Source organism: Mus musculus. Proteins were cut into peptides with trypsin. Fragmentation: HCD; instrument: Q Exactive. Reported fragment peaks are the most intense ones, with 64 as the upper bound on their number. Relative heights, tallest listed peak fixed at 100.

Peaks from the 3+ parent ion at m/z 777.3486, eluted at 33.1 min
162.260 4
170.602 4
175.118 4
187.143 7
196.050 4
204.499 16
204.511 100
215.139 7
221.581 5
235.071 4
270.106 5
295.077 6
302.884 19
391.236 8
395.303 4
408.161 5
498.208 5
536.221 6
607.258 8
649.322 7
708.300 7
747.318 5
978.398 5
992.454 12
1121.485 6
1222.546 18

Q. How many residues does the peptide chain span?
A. The peptide has 20 residues.

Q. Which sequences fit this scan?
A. {"M[+15.9949]M[+15.9949]LQATGETITEDDIEELMK": "very high, 99%"}

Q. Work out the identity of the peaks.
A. {"295.08": "b2", "391.24": "y3", "408.16": "b3", "536.22": "b4", "607.26": "b5", "649.32": "y5", "708.30": "b6", "747.32": "b7-H2O", "978.40": "b9-NH3", "992.45": "y8", "1121.49": "y9", "1222.55": "y10"}

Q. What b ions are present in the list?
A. b2, b3, b4, b5 and b6.

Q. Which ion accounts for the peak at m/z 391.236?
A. m/z 391.236 is labelled y3, which refers to the last 3 residues (LMK), charge 1+.

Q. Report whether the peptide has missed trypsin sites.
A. No.